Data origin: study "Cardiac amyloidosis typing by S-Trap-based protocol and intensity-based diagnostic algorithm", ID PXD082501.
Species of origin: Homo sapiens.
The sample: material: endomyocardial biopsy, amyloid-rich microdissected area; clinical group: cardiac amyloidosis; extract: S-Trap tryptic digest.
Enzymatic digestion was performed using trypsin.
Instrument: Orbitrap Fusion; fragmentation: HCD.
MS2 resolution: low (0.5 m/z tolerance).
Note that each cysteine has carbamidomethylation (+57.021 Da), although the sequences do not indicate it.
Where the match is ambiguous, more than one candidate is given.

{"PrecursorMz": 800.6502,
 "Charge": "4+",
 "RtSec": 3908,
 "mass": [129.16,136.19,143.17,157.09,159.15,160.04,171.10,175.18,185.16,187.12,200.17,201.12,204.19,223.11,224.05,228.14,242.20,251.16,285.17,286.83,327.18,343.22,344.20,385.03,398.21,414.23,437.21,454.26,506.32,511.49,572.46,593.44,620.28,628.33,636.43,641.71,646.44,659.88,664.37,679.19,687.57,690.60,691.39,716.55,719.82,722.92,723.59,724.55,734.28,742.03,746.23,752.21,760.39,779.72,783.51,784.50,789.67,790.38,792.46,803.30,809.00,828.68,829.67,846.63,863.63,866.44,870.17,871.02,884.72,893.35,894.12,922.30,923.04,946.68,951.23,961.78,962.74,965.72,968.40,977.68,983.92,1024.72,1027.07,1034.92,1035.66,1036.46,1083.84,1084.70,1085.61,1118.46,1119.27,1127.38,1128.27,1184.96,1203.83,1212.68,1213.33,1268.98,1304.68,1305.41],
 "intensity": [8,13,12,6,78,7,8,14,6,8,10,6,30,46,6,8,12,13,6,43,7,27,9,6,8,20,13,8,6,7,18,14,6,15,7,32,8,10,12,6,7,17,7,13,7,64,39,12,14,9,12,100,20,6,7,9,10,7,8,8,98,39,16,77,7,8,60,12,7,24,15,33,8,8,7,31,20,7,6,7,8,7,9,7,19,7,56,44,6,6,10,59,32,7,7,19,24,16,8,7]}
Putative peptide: SYWK[+27.9949]ALGISPFHEHAEVVFTANDSGPRR (0.90)
Formula: C145H211N41O42
Calculated mass: 3198.5635 Da
Matched intensity: 41%
Backbone bonds with an ion: 14 of 27
Organism: Homo sapiens
Fragment assignments:
y1 175.18
y5 572.46
y5^2 286.83
y12^2 659.88
y15^2 828.68
y16^2 893.35
y17^2 961.78
y17^3 641.71
y18^2 1034.92
y18^3 690.60
y19^2 1083.84
y19^3 722.92
y20^2 1127.38
y21^3 789.67
y23^2 1268.98
y24^3 870.17
y26^3 983.92
b2 251.16
b3 437.21
b4 593.44
b5 664.37
b16^3 628.33
b5-H2O 646.44
a2 223.11
b6-NH3 or y14^2 760.39
imm(Y) 136.19
imm(W) 159.15